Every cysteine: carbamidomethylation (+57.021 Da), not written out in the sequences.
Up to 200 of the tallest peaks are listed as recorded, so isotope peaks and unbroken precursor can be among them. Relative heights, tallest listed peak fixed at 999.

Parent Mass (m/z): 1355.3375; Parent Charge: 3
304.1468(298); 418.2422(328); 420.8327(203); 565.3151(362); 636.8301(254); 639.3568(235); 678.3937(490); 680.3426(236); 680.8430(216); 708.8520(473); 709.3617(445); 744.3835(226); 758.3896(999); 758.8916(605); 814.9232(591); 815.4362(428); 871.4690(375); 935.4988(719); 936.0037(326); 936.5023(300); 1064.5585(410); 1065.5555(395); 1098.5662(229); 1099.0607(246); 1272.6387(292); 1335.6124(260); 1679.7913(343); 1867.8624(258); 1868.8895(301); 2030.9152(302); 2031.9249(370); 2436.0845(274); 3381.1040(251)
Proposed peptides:
1. AK(ac)NPWPNVDAHSGVLLQYYGMTEMNYYTVLFGVSR via the M+1 peak - 65%
2. (ac)-AKNPWPNVDAHSGVLLQYYGMTEMNYYTVLFGVSR via the M+1 peak - 15%
3. AK(ac)NPWPNVDAHSGVLLQYYGMTEMN(deam)YYTVLFGVSR - 5%
Protein match: Citrate synthase, mitochondrial (CS, O75390)
Identified fragments for the first candidate: y4 418.24, y5 565.32, y6 678.39, y14 1679.79, y16 1867.86, y17 2030.92, b11 1272.64, b12 2+ 680.34, b13 2+ 708.85, b14 2+ 758.39, b15 2+ 814.92, b16 2+ 871.47, b17 2+ 935.50, b19 2+ 1098.57, b12 2+ 13C 680.84, b14 2+ 13C 758.89, b17 2+ 13C 936.00, b17 2+ 13C2 936.50, b19 2+ 13C 1099.06, y17 13C 2031.92

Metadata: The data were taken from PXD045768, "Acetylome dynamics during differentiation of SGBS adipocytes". Taxon: Homo sapiens. The sample: strain: SGBS; material: differentiating adipocytes (cells); treatment: adipogenic differentiation; extract: acetyl-lysine immunoaffinity enriched peptides. Digested with trypsin. The data come from Q Exactive HF.